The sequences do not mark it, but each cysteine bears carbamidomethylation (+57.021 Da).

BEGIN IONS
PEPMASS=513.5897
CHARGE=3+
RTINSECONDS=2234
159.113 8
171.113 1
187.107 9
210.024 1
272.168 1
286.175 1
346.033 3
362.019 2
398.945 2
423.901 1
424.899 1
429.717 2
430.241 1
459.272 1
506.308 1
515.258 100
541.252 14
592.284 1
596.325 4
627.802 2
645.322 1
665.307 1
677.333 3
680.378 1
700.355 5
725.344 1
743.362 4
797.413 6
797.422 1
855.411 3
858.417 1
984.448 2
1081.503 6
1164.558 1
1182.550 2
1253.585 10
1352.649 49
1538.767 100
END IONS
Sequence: SVVATPEGSDHGNIR
Chance of being right: 99%
Bonds covered: 8 of 14 | Observed mass: 1537.747 Da | Order not fixed by the main ion series: S1-V2, G8-D10, G12-R15
Ions assigned: 1352.649: y13; 541.252: y10++; 1253.585: y12; 187.107: b2; 159.113: a2; 1081.503: y10; 596.325: y5; 855.411: y8; 984.448: y9; 1182.550: y11; 286.175: b3; 459.272: y4

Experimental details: Species of origin: Pseudomonas fluorescens. Conditions of this sample: material: cells; medium: BHI broth; time: 24 h growth; extract: whole-cell lysate, tryptic digest. The peptides result from digestion with trypsin. Data acquired on TripleTOF 6600.